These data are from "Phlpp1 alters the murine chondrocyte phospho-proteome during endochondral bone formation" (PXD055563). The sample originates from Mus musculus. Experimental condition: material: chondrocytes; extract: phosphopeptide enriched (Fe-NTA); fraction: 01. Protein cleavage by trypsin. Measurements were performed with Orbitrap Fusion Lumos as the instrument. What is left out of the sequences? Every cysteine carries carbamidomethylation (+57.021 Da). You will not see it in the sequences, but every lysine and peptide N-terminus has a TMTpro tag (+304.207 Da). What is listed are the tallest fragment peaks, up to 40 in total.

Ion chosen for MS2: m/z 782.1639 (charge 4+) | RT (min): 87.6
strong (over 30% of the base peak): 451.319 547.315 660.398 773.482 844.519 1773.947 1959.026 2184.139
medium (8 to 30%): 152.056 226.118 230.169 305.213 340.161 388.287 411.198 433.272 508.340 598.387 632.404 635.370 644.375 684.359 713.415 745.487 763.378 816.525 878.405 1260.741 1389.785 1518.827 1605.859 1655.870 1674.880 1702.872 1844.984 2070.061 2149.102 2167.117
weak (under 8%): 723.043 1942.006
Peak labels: [(226.118, "int PQ"), (305.213, "intact tag"), (340.161, "int PQN"), (411.198, "int APQN"), (433.272, "b(1)"), (451.319, "y(1)"), (547.315, "b(2)"), (598.387, "y(2)"), (632.404, "a(3)"), (660.398, "b(3)"), (713.415, "y(3)"), (745.487, "a(4)"), (773.482, "b(4)"), (816.525, "a(5)"), (844.519, "b(5)"), (1260.741, "y(5)"), (1389.785, "y(6)"), (1518.827, "y(7)"), (1605.859, "y(8)"), (1674.880, "y(9)-H3PO4"), (1773.947, "y(10)-H3PO4"), (1844.984, "y(11)-H3PO4"), (1959.026, "y(12)-H3PO4"), (2184.139, "y(14)-H3PO4")]
Top hit: QNLLAPQNAVS[Phospho]SEEKDDFK
Assignment confidence: 70%
Alternative assignments: QNLLAPQNAVSS[Phospho]EEKDDFK, 25%
The doubt is over which residue is modified.